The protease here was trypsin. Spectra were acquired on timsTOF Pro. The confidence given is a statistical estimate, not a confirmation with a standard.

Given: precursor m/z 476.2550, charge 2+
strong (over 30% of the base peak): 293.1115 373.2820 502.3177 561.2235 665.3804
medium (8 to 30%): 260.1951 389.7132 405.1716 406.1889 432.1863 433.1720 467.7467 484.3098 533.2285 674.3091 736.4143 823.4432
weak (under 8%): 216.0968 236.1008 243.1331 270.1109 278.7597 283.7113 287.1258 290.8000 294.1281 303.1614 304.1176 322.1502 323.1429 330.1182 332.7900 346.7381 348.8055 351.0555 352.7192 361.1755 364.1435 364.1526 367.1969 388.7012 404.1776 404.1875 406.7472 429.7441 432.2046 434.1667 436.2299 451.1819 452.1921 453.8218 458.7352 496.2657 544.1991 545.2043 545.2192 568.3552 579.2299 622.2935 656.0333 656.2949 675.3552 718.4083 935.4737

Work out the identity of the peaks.
- b5-H2O, 561.2235
- y5, 665.3804
- internal YE, 293.1115
- y3, 373.2820
- y4, 502.3177
- b6-H2O, 674.3091
- y2, 260.1951
- y6, 736.4143
- b4-NH3, 433.1720
- y7, 823.4432
- precursor-NH3(2+), 467.7467
- b4-H2O, 432.1863
- y4-H2O, 484.3098
- internal AYE, 364.1435
- b2, 216.0968
- b5, 579.2299
- internal EI, 243.1331
- b3-NH3, 270.1109
- y6-H2O, 718.4083

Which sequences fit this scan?
1. QSAYEIIK, 0.99

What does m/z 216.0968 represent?
The peak at m/z 216.0968 is assigned to b2, which represents the first 2 residues (QS), charge 1+.